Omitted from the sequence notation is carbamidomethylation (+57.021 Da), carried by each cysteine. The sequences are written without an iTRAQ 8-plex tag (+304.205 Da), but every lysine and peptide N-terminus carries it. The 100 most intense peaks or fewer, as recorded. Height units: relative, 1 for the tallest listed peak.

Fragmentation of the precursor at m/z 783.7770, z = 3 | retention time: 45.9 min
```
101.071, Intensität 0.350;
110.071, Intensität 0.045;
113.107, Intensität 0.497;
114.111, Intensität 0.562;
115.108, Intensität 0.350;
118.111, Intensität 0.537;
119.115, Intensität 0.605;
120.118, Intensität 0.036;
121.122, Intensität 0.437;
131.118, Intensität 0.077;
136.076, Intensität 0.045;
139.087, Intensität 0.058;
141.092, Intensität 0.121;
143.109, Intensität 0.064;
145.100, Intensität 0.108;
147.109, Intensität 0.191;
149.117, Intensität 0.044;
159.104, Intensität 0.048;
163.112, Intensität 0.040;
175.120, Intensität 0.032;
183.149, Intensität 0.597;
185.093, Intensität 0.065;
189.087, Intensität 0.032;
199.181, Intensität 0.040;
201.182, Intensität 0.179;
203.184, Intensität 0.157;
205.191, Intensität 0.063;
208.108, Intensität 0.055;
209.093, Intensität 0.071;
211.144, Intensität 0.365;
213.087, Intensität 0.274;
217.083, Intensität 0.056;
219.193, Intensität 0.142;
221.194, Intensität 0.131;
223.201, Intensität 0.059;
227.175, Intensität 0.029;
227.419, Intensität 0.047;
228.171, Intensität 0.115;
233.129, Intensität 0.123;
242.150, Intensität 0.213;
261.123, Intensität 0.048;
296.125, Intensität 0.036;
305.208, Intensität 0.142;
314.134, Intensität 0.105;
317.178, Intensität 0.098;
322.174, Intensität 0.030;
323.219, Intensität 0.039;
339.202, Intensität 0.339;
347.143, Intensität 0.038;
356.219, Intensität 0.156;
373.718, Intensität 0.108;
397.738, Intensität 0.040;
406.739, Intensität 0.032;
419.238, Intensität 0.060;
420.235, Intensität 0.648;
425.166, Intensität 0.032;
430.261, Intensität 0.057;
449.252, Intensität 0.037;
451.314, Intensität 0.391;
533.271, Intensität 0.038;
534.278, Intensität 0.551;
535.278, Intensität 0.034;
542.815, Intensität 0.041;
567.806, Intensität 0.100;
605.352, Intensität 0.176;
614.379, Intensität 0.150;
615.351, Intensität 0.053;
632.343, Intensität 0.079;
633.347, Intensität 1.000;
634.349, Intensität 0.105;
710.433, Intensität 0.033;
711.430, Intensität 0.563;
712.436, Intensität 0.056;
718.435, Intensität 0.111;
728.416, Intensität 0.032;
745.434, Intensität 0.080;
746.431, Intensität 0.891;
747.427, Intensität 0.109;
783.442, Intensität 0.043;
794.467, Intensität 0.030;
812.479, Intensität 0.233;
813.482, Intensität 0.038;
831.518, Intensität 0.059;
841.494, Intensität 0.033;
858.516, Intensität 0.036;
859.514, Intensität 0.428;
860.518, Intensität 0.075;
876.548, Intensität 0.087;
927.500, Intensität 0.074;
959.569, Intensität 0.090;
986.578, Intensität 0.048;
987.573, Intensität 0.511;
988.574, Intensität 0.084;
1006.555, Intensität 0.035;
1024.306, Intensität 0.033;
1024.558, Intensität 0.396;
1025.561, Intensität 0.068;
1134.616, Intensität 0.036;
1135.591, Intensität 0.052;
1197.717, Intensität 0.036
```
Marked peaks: [(451.31, "y1 +K"), (614.38, "y2 +Y"), (711.43, "y3 +P"), (356.22, "y3(2+)"), (812.48, "y4 +T"), (406.74, "y4(2+)"), (927.50, "y5 +D"), (1024.56, "y6 +P"), (420.24, "b1 +N[+0.9840]"), (534.28, "b2 +N"), (633.35, "b3 +V"), (746.43, "b4 +I"), (859.51, "b5 +L"), (987.57, "b6 +Q"), (1197.72, "b8 +PL"), (794.47, "y4-18"), (397.74, "y4-18(2+)"), (1006.56, "y6-18"), (1134.62, "y7-18"), (1135.59, "y7-17"), (567.81, "y7-18(2+)"), (728.42, "b4-18"), (841.49, "b5-18"), (605.35, "a3"), (718.44, "a4"), (831.52, "a5"), (183.15, "internal-PL-28"), (185.09, "internal-PD-28"), (199.18, "internal-IL-28"), (211.14, "internal-PL"), (213.09, "internal-PD"), (227.18, "internal-IL"), (233.13, "internal-PY-28"), (242.15, "internal-LQ"), (261.12, "internal-PY"), (296.13, "internal-PDT-18"), (314.13, "internal-PDT"), (339.20, "internal-LQP"), (101.07, "immonium Q"), (136.08, "immonium Y"), (305.21, "intact tag"), (113.11, "reporter ion"), (114.11, "reporter ion"), (115.11, "reporter ion"), (118.11, "reporter ion"), (119.12, "reporter ion"), (120.12, "reporter ion"), (121.12, "reporter ion"), (535.28, "b2 M+1"), (634.35, "b3 M+1"), (712.44, "y3 M+1"), (747.43, "b4 M+1"), (813.48, "y4 M+1"), (860.52, "b5 M+1"), (988.57, "b6 M+1"), (1025.56, "y6 M+1")]
Shortlist:
1. N[+0.9840]NVILQPLQPDTPYK [fairly confident]
Modifications: deamidation on N1
Molecular formula: C93[13C]14H173N25[15N]2O31
Explained intensity: 81%
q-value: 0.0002
Precursor neutral mass: 2348.309 Da
Residues the ladder does not order: P7-L8

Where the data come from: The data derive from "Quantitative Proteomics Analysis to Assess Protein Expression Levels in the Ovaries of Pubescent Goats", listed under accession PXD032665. In terms of species, the sample is from Capra hircus. Sample details: strain: Anhui white goat; material: ovary; itraq mix: prepubertal and pubertal ovaries. Protease for the digest: trypsin. Spectra were acquired on Q Exactive HF.